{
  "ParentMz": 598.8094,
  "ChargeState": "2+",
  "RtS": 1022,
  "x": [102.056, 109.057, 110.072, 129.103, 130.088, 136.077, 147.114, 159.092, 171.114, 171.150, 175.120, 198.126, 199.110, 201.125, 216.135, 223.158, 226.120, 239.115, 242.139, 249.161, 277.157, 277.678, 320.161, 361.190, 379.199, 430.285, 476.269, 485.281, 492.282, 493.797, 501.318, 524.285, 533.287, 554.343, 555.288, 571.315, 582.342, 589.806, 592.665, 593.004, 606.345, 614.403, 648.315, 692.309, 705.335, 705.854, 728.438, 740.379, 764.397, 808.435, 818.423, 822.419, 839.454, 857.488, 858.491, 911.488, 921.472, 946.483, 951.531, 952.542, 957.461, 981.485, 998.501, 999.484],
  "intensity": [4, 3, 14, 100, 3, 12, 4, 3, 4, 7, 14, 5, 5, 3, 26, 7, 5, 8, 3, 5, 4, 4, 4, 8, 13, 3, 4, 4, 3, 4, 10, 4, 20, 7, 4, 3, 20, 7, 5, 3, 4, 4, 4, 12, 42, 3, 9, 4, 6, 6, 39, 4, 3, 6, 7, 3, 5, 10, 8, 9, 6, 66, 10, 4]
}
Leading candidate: SKYLGDAWTR, 99%
Precursor mass error: +4.7 ppm; Explained intensity: 44%; Cleavages seen: 7 of 9; Protein match: Biotinyl protein ligase (BPL) and lipoyl protein ligase (LPL), catalytic domain (DEACI_0158, A0A8S0W555); Order not shown by the fragments: A7-T9
Fragment assignments:
| m/z | ion |
|---|---|
| 981.485 | y8+ |
| 705.335 | y6+ |
| 818.423 | y7+ |
| 216.135 | b2+ |
| 533.287 | y4+ |
| 175.120 | y1+ |
| 379.199 | b3+ |
| 136.077 | Y immonium |
| 361.190 | b3-H2O+ |
| 589.806 | precursor-H2O++ |
| 199.110 | b2-NH3+ |
| 198.126 | b2-H2O+ |
| 249.161 | internal-YL-CO |
| 277.157 | internal-YL |
| 648.315 | y5+ |
| 555.288 | y9++ |
| 171.114 | internal-LG |
| 492.282 | b4+ |
| 159.092 | W immonium |

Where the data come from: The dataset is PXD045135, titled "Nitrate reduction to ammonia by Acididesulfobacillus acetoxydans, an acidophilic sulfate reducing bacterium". Source organism: Acididesulfobacillus acetoxydans. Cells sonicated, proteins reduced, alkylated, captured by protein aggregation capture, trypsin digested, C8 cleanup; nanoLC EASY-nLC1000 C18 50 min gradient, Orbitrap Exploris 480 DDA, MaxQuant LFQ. Digestion was done with trypsin. The peptide ions were fragmented by HCD; the mass spectrometer was Orbitrap Exploris 480.